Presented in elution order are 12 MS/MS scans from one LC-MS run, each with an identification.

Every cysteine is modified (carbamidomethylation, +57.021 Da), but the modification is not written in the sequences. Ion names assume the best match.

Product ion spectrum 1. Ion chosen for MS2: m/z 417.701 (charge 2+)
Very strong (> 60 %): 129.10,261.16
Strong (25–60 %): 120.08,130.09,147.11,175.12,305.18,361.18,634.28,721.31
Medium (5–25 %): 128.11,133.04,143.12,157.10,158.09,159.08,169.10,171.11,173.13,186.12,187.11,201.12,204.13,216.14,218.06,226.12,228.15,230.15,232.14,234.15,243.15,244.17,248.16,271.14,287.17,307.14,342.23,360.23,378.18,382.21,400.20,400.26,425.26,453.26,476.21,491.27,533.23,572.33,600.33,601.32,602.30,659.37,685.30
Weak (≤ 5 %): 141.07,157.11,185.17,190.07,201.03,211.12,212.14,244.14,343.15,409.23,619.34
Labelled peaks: y_1 +R (175.12); y_2 +G (232.14); y_3 +E (361.18); y_4 +D (476.21); y_5 +G (533.23); y_6 +T (634.28); y_7 +S (721.31); b_2 +IS (201.12); y_1-H2O (157.11); y_1-NH3 (158.09); a_2 (173.13)
Possible peptides:
  ISTGDEGR (99%)
Intensity explained: 21%
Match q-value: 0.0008
Neutral mass: 833.387 Da

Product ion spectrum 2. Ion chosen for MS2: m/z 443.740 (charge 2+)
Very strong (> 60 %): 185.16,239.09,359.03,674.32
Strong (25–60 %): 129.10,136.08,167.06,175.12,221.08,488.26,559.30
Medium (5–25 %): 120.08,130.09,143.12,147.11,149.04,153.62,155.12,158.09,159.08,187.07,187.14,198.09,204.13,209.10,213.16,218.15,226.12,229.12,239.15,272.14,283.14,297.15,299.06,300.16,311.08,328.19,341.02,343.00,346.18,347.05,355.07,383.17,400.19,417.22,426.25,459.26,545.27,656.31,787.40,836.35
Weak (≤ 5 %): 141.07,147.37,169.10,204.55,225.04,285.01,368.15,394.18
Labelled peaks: y_1 +R (175.12); y_3 +GN (346.18); y_4 +A (417.22); y_5 +A (488.26); y_6 +A (559.30); y_7 +D (674.32); y_8 +L (787.40); b_2 +VL (213.16); b_3 +D (328.19); y_1-NH3 (158.09); y_2-NH3 (272.14); y_4-NH3 (400.19); y_7-H2O (656.31); a_2 (185.16); int(LDA) (300.16)
Possible peptides:
  VLDAAAGNR (99%)
Intensity explained: 40%
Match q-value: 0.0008
Neutral mass: 885.465 Da

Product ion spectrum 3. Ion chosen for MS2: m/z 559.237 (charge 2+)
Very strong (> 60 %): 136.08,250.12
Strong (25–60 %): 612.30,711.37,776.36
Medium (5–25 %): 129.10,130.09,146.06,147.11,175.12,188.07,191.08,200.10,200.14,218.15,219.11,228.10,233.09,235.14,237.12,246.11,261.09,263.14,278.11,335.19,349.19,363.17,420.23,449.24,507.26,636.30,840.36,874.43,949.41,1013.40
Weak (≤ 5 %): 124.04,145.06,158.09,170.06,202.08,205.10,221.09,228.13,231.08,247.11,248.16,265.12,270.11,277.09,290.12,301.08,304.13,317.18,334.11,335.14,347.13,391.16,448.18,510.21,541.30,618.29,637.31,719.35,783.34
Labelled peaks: y_1 +K (147.11); y_2 +A (218.15); y_3 +M (349.19); y_4 +A (420.23); y_5 +S (507.26); y_6 +E (636.30); y_7 +M[Oxidation] (783.34); y_8 +G (840.36); b_2 +NY (278.11); b_3 +G (335.14); y_1-H2O (129.10); y_1-NH3 (130.09); y_2-H2O (200.14); y_6-H2O (618.29); y_7-CH4SO (719.35); y_8-CH4SO (776.36); b_2-NH3 (261.09); a_2 (250.12); int(YG) (221.09); int(M[Oxidation]E) (277.09); int(SAM) (290.12); int(GM[Oxidation]E) (334.11); immonium Y (136.08)
Possible peptides:
  NYGM[Oxidation]ESAMAK (99%)
Intensity explained: 57%
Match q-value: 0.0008
Neutral mass: 1116.459 Da

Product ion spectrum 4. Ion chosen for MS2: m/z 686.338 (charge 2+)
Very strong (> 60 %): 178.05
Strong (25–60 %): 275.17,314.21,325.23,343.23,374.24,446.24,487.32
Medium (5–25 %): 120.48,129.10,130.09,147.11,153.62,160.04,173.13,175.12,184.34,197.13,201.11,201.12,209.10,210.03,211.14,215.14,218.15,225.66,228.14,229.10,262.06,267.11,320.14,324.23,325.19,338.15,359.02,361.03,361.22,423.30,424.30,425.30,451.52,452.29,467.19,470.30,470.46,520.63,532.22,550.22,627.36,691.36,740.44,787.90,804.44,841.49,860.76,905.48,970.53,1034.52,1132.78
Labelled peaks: y_1 +R (175.12); y_6 (691.36); y_7 +I (804.44); y_8 +T (905.48); y_9 +E (1034.52); b_3 +EAH (338.15); b_4 +E (467.19); y_6-CH4SO (627.36); y_7-CH4SO (740.44); y_8-CH4SO (841.49); y_9-CH4SO (970.53); b_3-H2O (320.14); b_5-H2O (550.22)
Possible peptides:
  EAHETIAIAM[Oxidation]NR (90%)
Intensity explained: 19%
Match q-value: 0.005
Neutral mass: 1370.661 Da

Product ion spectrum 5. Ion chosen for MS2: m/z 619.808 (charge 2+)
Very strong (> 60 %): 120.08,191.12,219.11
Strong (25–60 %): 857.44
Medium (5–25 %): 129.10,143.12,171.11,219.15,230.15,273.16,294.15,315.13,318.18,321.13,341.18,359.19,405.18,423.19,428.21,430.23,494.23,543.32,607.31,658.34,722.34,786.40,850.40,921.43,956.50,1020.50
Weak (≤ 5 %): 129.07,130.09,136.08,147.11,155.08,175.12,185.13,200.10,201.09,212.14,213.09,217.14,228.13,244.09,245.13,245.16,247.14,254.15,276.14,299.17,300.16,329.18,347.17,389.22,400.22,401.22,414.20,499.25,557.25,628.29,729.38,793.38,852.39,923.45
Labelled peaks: y_1 +K (147.11); y_2 +M[Oxidation] (294.15); y_3 +E (423.19); y_4 +A (494.23); y_5 +I (607.31); y_6 +D (722.34); y_7 +A (793.38); y_8 +G (850.40); y_9 +A (921.43); y_10 +V (1020.50); b_2 +AF (219.11); b_3 +V (318.18); b_4 +A (389.22); y_1-H2O (129.10); y_1-NH3 (130.09); y_2-CH4SO (230.15); y_2-H2O (276.14); y_3-CH4SO (359.19); y_3-H2O (405.18); y_4-CH4SO (430.23); y_5-CH4SO (543.32); y_6-CH4SO (658.34); y_7-CH4SO (729.38); y_8-CH4SO (786.40); y_9-CH4SO (857.44); y_10-CH4SO (956.50); a_2 (191.12); int(AG) (129.07); int(VA-CO) (143.12); int(VA) (171.11); int(IA) (185.13); int(AGA) (200.10); int(AE) (201.09); int(FV-CO) (219.15); int(VAG) (228.13); int(GAD) (244.09); int(FV) (247.14); int(VAGA) (299.17); int(ADI) (300.16); int(AGAD) (315.13); immonium F (120.08)
Possible peptides:
  AFVAGADIAEM[Oxidation]K (99%)
Intensity explained: 89%
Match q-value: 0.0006
Neutral mass: 1237.601 Da

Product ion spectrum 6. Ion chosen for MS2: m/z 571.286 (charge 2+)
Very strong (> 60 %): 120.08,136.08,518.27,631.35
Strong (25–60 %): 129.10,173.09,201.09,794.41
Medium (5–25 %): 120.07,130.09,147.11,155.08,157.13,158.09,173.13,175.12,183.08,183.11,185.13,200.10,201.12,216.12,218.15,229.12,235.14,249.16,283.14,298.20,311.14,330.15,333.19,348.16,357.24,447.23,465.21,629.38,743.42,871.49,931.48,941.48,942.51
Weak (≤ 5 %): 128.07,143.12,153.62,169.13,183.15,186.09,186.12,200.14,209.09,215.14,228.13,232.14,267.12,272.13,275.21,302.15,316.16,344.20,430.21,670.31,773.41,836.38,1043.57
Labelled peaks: y_1 +R (175.12); y_2 +G (232.14); y_3 +T (333.19); y_4 +N (447.23); y_5 +A (518.27); y_6 +I (631.35); y_7 +Y (794.41); y_8 +F (941.48); b_2 +EA (201.09); b_3 +F (348.16); y_1-NH3 (158.09); y_3-NH3 (316.16); y_4-NH3 (430.21); b_2-H2O (183.08); b_3-H2O (330.15); a_2 (173.09); int(IA-CO) (157.13); int(IA) (185.13); int(AN) (186.09); int(FY-CO) (283.14); int(FY) (311.14); immonium F (120.08); immonium Y (136.08)
Possible peptides:
  EAFYIANTGR (99%)
Intensity explained: 64%
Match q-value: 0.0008
Neutral mass: 1140.557 Da

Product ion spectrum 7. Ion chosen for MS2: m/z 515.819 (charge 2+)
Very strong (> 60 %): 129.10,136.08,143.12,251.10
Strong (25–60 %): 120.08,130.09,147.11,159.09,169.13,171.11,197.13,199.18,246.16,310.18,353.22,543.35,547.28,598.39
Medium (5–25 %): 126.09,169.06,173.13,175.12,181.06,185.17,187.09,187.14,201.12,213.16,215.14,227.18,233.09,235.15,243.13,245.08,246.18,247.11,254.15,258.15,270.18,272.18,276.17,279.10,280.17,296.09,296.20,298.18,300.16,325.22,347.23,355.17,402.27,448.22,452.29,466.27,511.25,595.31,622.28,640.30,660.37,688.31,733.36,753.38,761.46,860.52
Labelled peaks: y_1 +K (147.11); y_2 +V (246.18); y_4 +GV (402.27); y_6 +PV (598.39); y_7 +Y (761.46); y_8 +V (860.52); b_2 +AV (171.11); b_3 +V (270.18); y_1-H2O (129.10); y_1-NH3 (130.09); a_2 (143.12); int(PVG) (254.15); int(PVGV) (353.22); int(PVGVV) (452.29); immonium Y (136.08)
Possible peptides:
  AVVYPVGVVK (99%)
Intensity explained: 40%
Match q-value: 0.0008
Neutral mass: 1029.623 Da

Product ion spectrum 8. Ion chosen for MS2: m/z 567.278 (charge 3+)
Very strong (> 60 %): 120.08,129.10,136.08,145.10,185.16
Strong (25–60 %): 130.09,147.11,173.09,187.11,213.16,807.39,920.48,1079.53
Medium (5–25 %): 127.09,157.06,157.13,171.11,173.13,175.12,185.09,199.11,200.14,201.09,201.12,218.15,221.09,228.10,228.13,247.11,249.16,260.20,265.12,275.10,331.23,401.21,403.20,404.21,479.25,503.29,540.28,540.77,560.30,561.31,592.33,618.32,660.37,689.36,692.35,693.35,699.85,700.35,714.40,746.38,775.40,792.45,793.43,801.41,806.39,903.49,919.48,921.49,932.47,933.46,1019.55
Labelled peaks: y_1 +K (147.11); y_2 +L (260.20); y_3 +A (331.23); y_8 (932.47); y_9 +F (1079.53); y_11^2+ +GV (618.32); y_12^2+ +Y (699.85); b_2 +TA (173.09); y_1-H2O (129.10); y_1-NH3 (130.09); a_2 (145.10); immonium F (120.08); immonium Y (136.08); y_12^2+ isotope (700.35)
Possible peptides:
  TAEYGVFNDKDEALK (99%)
Intensity explained: 41%
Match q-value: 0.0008
Neutral mass: 1698.812 Da

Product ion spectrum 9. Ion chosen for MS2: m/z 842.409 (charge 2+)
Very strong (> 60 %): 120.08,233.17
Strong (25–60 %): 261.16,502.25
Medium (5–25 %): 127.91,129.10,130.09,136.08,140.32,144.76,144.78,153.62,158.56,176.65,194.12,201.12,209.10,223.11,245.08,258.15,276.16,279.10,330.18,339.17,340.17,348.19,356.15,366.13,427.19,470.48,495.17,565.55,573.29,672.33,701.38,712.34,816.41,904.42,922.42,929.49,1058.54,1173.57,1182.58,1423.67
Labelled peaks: y_2 +EK (276.16); y_4 +PE (502.25); y_5 +A (573.29); y_6 +K (701.38); y_7 +D (816.41); y_8 +I (929.49); y_9 +E (1058.54); y_10 +D (1173.57); y_12 +SY (1423.67); y_12^2+ (712.34); b_2 +FI (261.16); b_3 +S (348.19); b_10 (1182.58); y_1-H2O (129.10); y_1-NH3 (130.09); y_2-H2O (258.15); b_3-H2O (330.18); a_2 (233.17); int(IS) (201.12); int(DE) (245.08); int(YD) (279.10); int(PEE) (356.15); int(SYD) (366.13); int(SYDE) (495.17); immonium F (120.08); immonium Y (136.08)
Possible peptides:
  FISYDEIDKAPEEK (99%)
Intensity explained: 79%
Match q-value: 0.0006
Neutral mass: 1682.803 Da

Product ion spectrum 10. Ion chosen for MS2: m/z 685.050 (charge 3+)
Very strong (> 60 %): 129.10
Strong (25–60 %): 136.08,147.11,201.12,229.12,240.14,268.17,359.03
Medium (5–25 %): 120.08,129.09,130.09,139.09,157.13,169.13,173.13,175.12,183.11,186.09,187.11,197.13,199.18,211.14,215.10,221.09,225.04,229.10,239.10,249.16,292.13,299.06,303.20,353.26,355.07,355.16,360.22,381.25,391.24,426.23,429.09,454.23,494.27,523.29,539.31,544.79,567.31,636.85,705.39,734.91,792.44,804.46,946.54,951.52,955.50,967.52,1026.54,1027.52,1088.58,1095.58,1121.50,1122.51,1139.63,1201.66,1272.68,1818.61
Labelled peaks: y_1 +K (147.11); y_3 +GV (303.20); y_4 +G (360.22); y_5 +Y (523.29); y_9 (951.52); y_10 +H (1088.58); y_10^2+ (544.79); y_11 +L (1201.66); y_12^2+ +A (636.85); y_14^2+ +PV (734.91); y_1-H2O (129.10); y_1-NH3 (130.09); b_2-H2O (240.14); b_3-H2O (355.16); b_4-H2O (454.23); b_5-H2O (567.31); int(PVA) (268.17); int(IPVA) (381.25); immonium Y (136.08)
Possible peptides:
  EKDVIPVALHDSIIYGGVK (99%)
Intensity explained: 40%
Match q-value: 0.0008
Neutral mass: 2052.128 Da

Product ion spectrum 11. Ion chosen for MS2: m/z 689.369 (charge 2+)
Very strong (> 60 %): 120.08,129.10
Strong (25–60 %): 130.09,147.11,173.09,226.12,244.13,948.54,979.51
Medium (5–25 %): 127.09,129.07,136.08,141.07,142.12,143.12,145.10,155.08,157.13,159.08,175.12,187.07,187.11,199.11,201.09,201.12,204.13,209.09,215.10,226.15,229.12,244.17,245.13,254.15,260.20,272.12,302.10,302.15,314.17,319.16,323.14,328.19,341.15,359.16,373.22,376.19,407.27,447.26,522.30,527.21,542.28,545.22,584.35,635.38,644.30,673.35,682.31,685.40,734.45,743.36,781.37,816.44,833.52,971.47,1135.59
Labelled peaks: y_1 +K (147.11); y_2 +L (260.20); y_3 +F (407.27); y_5 +VE (635.38); y_6 +V (734.45); y_7 +V (833.52); y_8 +D (948.54); b_2 +AD (187.07); b_3 +D (302.10); b_5 +KD (545.22); b_7 +VV (743.36); b_9 +VE (971.47); y_1-H2O (129.10); y_1-NH3 (130.09); b_5-H2O (527.21); a_2 (159.08); int(DVV) (314.17); int(VVE) (328.19); int(DDK) (359.16); int(VEF) (376.19); immonium F (120.08)
Possible peptides:
  ADDKDVVVEFLK (99%)
Intensity explained: 44%
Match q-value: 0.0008
Neutral mass: 1376.723 Da

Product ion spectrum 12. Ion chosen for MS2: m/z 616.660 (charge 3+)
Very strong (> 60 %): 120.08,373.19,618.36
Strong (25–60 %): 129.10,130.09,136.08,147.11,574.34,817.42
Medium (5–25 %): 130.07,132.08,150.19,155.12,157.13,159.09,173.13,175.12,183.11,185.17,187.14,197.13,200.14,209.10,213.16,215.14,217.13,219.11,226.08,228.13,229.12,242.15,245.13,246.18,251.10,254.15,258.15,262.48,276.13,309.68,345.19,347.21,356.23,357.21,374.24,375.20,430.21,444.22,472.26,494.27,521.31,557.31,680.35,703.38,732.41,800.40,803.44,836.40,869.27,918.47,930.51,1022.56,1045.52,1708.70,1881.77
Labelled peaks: y_1 +K (147.11); y_2 +V (246.18); y_3 +Q (374.24); y_4 +F (521.31); y_5 +P (618.36); y_5^2+ (309.68); y_6 +N (732.41); y_7 +A (803.44); y_8 +D (918.47); b_2 +KA (200.14); b_3 +F (347.21); b_5 +NI (574.34); b_6 +E (703.38); b_7 +N (817.42); b_8 +I (930.51); b_9 +D (1045.52); y_1-H2O (129.10); y_1-NH3 (130.09); y_3-NH3 (357.21); b_2-NH3 (183.11); b_4-NH3 (444.22); b_5-NH3 (557.31); b_7-NH3 (800.40); int(PF-CO) (217.13); int(AF) (219.11); int(NI) (228.13); int(ID) (229.12); int(PF) (245.13); int(FQ) (276.13); int(PFQ) (373.19); int(FNI) (375.20); int(ANPF) (430.21); int(PFQV) (472.26); immonium F (120.08)
Possible peptides:
  KAFNIENIDANPFQVK (99%)
Intensity explained: 69%
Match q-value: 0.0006
Neutral mass: 1846.958 Da

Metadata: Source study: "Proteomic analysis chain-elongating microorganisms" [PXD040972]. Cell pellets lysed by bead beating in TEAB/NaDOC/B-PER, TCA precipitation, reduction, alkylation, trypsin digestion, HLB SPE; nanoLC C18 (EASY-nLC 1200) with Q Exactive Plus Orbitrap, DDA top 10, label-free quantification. Conditions of this sample: organism: Clostridium kluyveri-dominated enrichment culture; material: cell pellet; medium: mineral medium. Protease for the digest: trypsin. Fragmented by HCD.